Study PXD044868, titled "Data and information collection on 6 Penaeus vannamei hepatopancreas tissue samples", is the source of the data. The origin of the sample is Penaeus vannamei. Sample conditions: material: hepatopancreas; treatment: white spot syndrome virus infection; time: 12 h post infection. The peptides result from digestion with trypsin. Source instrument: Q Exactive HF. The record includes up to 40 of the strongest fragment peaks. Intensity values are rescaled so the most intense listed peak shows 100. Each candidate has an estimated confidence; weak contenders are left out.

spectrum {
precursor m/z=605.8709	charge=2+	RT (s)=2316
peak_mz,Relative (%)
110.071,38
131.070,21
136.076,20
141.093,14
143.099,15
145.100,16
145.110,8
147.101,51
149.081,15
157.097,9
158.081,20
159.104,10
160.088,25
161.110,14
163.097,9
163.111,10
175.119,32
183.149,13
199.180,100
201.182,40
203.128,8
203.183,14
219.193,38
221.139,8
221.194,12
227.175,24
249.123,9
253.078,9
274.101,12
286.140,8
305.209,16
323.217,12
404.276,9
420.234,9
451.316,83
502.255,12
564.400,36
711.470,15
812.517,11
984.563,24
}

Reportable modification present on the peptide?
Yes, it carries an iTRAQ 8-plex tag on K8.

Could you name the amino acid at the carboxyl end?
Lysine [K].

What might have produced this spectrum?
1. IIGDTFIK(+304.21) (high)

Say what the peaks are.
199.180	a2
227.175	b2
274.101	GDT internal
286.140	IGD internal
305.209	intact tag
451.316	y1
564.400	y2
711.470	y3
812.517	y4
984.563	y6

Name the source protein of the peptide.
GMP synthase (glutamine-hydrolyzing) (C7M84_016242, A0A423SNS6), residues 320 to 327.

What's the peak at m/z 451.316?
The identity of the m/z 451.316 peak is y1: the last residue (K), charge 1+.

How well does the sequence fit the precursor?
A theoretical m/z of 605.8711 puts the error at -0.3 ppm.